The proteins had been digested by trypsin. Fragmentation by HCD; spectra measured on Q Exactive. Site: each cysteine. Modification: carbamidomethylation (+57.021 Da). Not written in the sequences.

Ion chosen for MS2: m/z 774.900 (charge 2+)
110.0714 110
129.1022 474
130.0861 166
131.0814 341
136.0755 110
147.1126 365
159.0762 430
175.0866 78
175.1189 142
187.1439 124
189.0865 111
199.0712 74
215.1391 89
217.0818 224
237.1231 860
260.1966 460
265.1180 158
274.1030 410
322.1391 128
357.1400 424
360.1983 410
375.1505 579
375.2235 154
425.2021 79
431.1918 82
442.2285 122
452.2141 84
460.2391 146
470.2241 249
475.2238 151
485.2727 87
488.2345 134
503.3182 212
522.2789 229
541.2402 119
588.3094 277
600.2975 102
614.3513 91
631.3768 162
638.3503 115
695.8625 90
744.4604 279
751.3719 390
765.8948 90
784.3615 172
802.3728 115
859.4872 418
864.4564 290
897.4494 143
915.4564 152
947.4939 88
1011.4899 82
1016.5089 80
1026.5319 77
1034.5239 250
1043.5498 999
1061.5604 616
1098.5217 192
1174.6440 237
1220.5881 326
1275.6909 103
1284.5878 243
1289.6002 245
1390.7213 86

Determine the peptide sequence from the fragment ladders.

The precursor ion at m/z 774.900 carries charge 2+, so its neutral mass is 1547.785 Da.

Here is the y series, read from the C-terminus and starting from water plus a proton (19.018):
y1 147.1126: +128.0948 = K
y2 260.1966: +113.0840 = L/I
y3 375.2235: +115.0269 = D
y4 503.3182: +128.0947 = K
y5 631.3768: +128.0586 = Q
y6 744.4604: +113.0836 = L/I
y7 859.4872: +115.0268 = D
y 1061.5604: +202.0732 = possibly A + M, or D + S
y 1174.6440: +113.0836 = L/I
y 1275.6909: +101.0469 = T
y 1390.7213: +115.0304 = D
Between the last y ion and the whole peptide (MH+): 158.07 = possibly A + S, or G + T

b ladder, read from the N-terminal end, beginning with a proton (1.007):
b2 159.0762: +158.0689 = possibly A + S, or G + T
b3 274.1030: +115.0268 = D
b4 375.1505: +101.0475 = T
b5 488.2345: +113.0840 = L/I
b 1289.6002: +801.3657 = a gap, not read here
From the last b ion up to MH+ less water: 241.18 = possibly K + L/I

Result: [158.0689]DTL[202.0732]DLQKDLK, incomplete where a mass is shown. L stands for leucine or isoleucine, which have the same mass.

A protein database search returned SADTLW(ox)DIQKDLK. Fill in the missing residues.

SA weighs 158.069, for the gap of 158.0689.
W(ox) weighs 202.074, for the gap of 202.0732.
Peptide mass: 1547.783 Da (calculated).

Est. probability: 90%
Ion assignments:
129.1022	y1-H2O
130.0861	y1-NH3
131.0814	a2
147.1126	y1
159.0762	b2
187.1439	int TL-CO
189.0865	int DT-CO
199.0712	int DT-H2O
215.1391	int TL
217.0818	int DT
260.1966	y2
274.1030	b3
357.1400	b4-H2O
375.1505	b4
375.2235	y3
431.1918	int LW(ox)D
460.2391	a5
470.2241	b5-H2O
485.2727	int DIQK
488.2345	b5
503.3182	y4
522.2789	y8-H2O^2
614.3513	y5-NH3
631.3768	y5
638.3503	y10^2
695.8625	y11^2
744.4604	y6
765.8948	p-H2O^2
859.4872	y7
1043.5498	y8-H2O
1061.5604	y8
1174.6440	y9
1275.6909	y10
1289.6002	b11
1390.7213	y11